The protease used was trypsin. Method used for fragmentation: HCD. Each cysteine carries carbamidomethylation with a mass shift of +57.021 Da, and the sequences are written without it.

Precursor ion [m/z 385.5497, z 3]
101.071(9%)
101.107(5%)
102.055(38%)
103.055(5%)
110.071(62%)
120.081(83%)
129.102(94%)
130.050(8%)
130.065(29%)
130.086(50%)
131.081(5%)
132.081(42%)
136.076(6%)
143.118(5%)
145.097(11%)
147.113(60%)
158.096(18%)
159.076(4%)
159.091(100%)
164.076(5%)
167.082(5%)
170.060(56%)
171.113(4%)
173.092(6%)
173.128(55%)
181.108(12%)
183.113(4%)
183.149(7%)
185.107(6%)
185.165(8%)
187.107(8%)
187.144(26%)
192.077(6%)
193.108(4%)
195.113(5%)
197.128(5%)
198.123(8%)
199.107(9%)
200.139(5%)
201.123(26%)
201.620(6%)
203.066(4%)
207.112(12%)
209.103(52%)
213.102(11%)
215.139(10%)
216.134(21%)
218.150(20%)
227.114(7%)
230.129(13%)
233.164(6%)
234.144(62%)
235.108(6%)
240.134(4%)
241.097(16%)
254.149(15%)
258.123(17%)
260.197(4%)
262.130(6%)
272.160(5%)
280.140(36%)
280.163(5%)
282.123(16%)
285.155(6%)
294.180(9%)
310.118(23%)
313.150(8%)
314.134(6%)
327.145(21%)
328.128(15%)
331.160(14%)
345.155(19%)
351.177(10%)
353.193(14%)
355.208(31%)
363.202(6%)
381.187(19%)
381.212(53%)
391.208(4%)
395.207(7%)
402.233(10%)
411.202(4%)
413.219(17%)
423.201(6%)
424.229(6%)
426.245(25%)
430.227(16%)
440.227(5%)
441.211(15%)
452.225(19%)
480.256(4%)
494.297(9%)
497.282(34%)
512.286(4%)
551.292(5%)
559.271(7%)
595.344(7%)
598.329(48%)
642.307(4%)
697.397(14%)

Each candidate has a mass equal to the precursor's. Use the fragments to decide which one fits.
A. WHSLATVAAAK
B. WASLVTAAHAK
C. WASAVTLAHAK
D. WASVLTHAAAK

Choice B (WASLVTAAHAK).

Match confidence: firm, 99%
Identified fragments: 101.107 K immonium | 110.071 H immonium | 129.102 y1-H2O | 130.086 y1-NH3 | 147.113 y1 | 159.091 W immonium | 200.139 y2-H2O | 201.123 y2-NH3 | 218.150 y2 | 230.129 a2 | 254.149 internal-ASL-H2O | 258.123 b2 | 272.160 internal-ASL | 280.140 internal-AAH | 327.145 b3-H2O | 345.155 b3 | 351.177 internal-AAHA | 355.208 y3 | 381.187 internal-TAAH | 426.245 y4 | 440.227 b4-H2O | 480.256 y5-NH3 | 497.282 y5 | 598.329 y6 | 697.397 y7